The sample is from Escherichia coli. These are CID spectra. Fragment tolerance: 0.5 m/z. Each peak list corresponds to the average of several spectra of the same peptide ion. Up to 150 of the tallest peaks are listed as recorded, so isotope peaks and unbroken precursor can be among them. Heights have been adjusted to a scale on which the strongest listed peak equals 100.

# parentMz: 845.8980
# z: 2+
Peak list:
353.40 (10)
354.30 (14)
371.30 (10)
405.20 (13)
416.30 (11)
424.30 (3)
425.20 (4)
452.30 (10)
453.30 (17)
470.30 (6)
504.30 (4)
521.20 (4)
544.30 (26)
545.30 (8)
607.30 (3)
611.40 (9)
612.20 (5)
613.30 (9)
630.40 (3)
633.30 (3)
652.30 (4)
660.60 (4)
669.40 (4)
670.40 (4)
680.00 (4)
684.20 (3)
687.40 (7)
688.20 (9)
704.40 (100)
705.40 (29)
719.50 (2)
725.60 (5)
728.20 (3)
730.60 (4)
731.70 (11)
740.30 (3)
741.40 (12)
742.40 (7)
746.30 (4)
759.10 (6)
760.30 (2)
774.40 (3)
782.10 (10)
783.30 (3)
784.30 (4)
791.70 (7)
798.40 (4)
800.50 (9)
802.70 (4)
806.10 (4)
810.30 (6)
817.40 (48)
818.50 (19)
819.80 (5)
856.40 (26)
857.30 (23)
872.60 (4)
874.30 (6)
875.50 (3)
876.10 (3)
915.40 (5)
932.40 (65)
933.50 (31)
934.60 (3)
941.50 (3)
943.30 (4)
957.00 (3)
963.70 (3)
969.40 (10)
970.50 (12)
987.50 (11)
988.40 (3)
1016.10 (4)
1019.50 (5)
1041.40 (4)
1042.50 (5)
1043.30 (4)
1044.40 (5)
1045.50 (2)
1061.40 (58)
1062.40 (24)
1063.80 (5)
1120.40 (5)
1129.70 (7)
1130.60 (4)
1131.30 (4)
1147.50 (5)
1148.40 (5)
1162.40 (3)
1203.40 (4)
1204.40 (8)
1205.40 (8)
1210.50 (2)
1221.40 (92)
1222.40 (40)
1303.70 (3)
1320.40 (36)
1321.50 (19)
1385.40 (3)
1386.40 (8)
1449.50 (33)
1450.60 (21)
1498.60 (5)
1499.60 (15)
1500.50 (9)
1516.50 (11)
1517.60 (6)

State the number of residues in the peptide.
Residues: 13.

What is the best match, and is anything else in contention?
QLEVC(+57.02)EDIC(+57.02)QQIR - almost certain

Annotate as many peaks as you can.
704.40 is y_5, 1221.40 is y_9, 932.40 is y_7, 1061.40 is y_8, 817.40 is y_6, 1222.40 is y_9 M+1, 1320.40 is y_10, 1449.50 is y_11, 933.50 is y_7 M+1, 705.40 is y_5 M+1, 856.40 is b_7-H2O, 544.30 is y_4, 1062.40 is y_8 M+1, 1450.60 is y_11 M+1, 1321.50 is y_10 M+1, 818.50 is y_6 M+1, 453.30 is b_4-NH3, 1499.60 is b_12-NH3, 741.40 is b_6-H2O, 1516.50 is b_12, 987.50 is b_8, 416.30 is y_3, 969.40 is b_8-H2O, 371.30 is b_3, 452.30 is b_4-H2O, 782.10 is y_12^2, 611.40 is y_9^2, 1500.50 is b_12-NH3 M+1, 613.30 is b_5-NH3, 545.30 is y_4 M+1, 1204.40 is y_9-NH3, 1386.40 is b_11-NH3, 742.40 is b_6-H2O M+1, 470.30 is b_4, 1517.60 is b_12 M+1, 874.30 is b_7, 1147.50 is b_9, 1498.60 is b_12-H2O, 915.40 is y_7-NH3, 1148.40 is b_9 M+1, 1044.40 is y_8-NH3, 1203.40 is y_9-H2O, 630.40 is b_5, 988.40 is b_8 M+1, 1045.50 is y_8-NH3 M+1